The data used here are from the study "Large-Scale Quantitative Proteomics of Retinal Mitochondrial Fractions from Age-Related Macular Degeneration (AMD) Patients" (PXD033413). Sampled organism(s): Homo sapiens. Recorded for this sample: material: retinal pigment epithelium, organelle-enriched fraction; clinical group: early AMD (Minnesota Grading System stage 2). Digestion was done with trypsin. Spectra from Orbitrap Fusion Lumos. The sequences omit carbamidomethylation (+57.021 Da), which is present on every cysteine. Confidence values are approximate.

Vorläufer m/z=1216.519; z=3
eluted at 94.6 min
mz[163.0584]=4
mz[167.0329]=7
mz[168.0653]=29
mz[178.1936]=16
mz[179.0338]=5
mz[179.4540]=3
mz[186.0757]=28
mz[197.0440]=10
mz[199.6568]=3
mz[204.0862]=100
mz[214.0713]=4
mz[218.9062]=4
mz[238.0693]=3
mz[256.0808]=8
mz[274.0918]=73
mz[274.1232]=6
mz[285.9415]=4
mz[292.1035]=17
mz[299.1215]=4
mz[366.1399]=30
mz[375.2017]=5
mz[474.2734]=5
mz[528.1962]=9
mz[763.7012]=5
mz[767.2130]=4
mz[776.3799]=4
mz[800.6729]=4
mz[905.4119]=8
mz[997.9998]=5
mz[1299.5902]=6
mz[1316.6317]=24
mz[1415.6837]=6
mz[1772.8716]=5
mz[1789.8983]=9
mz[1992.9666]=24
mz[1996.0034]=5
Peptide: FLNVTPNVEVNVECR plus an N-glycan near 1858 Da; its composition is open (prob. 0.90)
Ion assignments:
- 204.0862: ox HexNAc
- 366.1399: ox HexHexNAc
- 168.0653: ox HexNAc-2H2O
- 186.0757: ox HexNAc-H2O
- 1992.9666: Y1
- 1316.6317: y11
- 1789.8983: Y0
- 528.1962: ox Hex2HexNAc
- 905.4119: y7
- 1299.5902: y11-NH3
- 1415.6837: y12
- 375.2017: b3
- 474.2734: b4
- 776.3799: y6